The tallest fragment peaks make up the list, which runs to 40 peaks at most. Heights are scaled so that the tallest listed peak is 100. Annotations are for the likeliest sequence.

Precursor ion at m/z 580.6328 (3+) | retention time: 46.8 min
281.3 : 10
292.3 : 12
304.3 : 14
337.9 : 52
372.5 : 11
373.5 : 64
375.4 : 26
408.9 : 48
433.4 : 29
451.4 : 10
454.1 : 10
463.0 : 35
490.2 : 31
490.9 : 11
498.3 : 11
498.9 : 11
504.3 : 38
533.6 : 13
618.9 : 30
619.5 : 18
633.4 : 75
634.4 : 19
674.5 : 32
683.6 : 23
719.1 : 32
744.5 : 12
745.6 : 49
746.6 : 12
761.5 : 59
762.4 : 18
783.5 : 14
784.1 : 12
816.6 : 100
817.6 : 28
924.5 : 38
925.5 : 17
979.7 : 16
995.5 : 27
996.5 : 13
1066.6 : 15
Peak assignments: 281.3 [b2(2+)]; 304.3 [y2]; 337.9 [b3(2+)]; 373.5 [b4(2+)]; 375.4 [y3]; 433.4 [b1]; 463.0 [y7(2+)]; 490.2 [b6(2+)]; 498.3 [y8(2+)]; 504.3 [y4]; 618.9 [b8(2+)]; 633.4 [y5]; 634.4 [y5 13C]; 674.5 [b3]; 683.6 [b9(2+)]; 719.1 [b10(2+)]; 745.6 [b4]; 746.6 [b4 13C]; 761.5 [y6]; 762.4 [y6 13C]; 783.5 [b11(2+)]; 816.6 [b5]; 817.6 [b5 13C]; 924.5 [y7]; 925.5 [y7 13C]; 979.7 [b6]; 995.5 [y8]; 996.5 [y8 13C]; 1066.6 [y9]
Putative IDs:
  [iTRAQ8plex]-QQLAAYQEEAER: 99%
Molecular formula: C67[13C]7H118N21[15N]O26 | Monoisotopic mass: 1738.8793 Da | Precursor mass error: -1.6 ppm | Matched intensity: 85% | Backbone bonds with an ion: 11 of 11 | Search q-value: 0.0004 | Protein match: Homer protein homolog 1 (Homer1, Q9Z214) | Position in protein: 225-236 | Residues the ladder does not order: none

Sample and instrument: Sample from Rattus rattus. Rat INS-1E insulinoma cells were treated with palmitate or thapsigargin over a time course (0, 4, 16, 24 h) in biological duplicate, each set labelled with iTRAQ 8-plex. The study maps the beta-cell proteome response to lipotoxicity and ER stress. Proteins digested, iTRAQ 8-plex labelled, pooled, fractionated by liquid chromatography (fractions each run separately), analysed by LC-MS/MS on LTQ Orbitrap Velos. Experimental condition: material: INS-1E insulinoma cells; strain: INS-1E. Enzyme: trypsin. Peptides were fragmented with CID and the spectra were recorded on LTQ Orbitrap Velos. Low-resolution MS/MS; allow 0.5 m/z on fragment masses.